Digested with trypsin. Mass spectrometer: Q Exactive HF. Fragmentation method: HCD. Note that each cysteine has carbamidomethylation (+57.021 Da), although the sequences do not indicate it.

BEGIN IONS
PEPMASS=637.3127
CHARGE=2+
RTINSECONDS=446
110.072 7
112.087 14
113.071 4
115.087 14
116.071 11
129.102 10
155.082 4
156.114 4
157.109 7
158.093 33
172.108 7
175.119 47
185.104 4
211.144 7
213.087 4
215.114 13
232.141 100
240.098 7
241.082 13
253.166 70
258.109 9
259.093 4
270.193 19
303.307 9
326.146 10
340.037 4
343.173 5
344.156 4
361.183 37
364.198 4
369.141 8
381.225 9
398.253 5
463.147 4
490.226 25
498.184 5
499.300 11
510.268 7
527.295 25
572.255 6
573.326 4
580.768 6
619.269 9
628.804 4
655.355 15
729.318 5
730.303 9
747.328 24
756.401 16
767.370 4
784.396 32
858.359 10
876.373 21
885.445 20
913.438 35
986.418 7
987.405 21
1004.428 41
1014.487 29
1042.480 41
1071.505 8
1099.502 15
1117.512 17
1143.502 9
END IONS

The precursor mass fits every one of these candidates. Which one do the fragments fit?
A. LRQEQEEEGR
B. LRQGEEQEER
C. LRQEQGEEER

A fits best. b and y ions matched in the spectrum: 17 for A, 7 for B and 11 for C.

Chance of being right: 0.99
Fragment assignments:
232.14,y2+
253.17,b2-NH3+
175.12,y1+
1042.48,b8+
1004.43,y8+
361.18,y3+
913.44,b7+
158.09,y1-NH3+
784.40,b6+
1014.49,a8+
490.23,y4+
527.30,b4+
747.33,y6+
876.37,y7+
987.41,y8-NH3+
885.45,a7+
270.19,b2+
756.40,a6+
1099.50,b9+
655.36,b5+
112.09,R-NH3 immonium
215.11,y2-NH3+
241.08,internal EE-H2O
499.30,a4+
858.36,y7-H2O+
1143.50,y9-NH3+
619.27,y5+
381.23,b3-NH3+
258.11,internal QE
730.30,y6-NH3+
1071.51,a9+
986.42,y8-H2O+
157.11,y1-H2O+
240.10,internal QE-H2O
510.27,b4-NH3+
572.26,y9-NH3++
580.77,y9++
398.25,b3+
729.32,y6-H2O+
343.17,y3-H2O+
767.37,b6-NH3+
344.16,y3-NH3+
259.09,internal EE